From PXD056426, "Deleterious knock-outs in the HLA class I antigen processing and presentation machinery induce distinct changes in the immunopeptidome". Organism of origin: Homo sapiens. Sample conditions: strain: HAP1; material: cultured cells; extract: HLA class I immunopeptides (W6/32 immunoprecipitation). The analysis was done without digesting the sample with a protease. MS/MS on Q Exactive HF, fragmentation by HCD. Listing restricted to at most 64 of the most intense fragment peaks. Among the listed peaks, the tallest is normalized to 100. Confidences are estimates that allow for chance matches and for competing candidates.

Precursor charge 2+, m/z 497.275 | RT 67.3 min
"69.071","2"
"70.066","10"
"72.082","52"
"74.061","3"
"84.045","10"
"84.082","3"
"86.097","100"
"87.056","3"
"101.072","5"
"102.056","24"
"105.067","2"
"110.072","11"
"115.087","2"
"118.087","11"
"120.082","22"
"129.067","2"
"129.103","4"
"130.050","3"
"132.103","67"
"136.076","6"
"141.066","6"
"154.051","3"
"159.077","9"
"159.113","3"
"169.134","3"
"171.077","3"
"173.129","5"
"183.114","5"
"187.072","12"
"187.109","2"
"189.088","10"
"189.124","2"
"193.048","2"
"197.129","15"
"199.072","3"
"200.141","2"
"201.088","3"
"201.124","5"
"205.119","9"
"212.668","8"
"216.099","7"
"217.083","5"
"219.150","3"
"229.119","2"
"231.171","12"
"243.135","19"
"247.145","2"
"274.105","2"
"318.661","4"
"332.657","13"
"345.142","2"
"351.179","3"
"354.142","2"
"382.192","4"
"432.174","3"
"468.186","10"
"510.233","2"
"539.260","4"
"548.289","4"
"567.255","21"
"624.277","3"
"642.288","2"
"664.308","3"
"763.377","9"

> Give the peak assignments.
132.103: y1, 231.171: y2, 217.083: b2, 354.142: b3, 468.186: b4, 567.255: b5, 664.308: b6, 332.657: b6++, 763.377: b7, 382.192: b7++, 199.072: b2-H2O, 189.088: a2, 539.260: a5, 169.134: int VP-CO, 197.129: int VP, 351.179: int HNV, 70.066: immonium P, 72.082: immonium V, 84.045: immonium E-H2O, 86.097: immonium L/I, 87.056: immonium N, 102.056: immonium E, 110.072: immonium H

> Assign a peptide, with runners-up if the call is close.
SEHNVPVVI 99%

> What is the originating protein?
Gamma-2-syntrophin (SNTG2, Q9NY99), residues 92 to 100.

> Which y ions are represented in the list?
y1 and y2.

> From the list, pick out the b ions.
b2, b3, b4, b5, b6 and b7.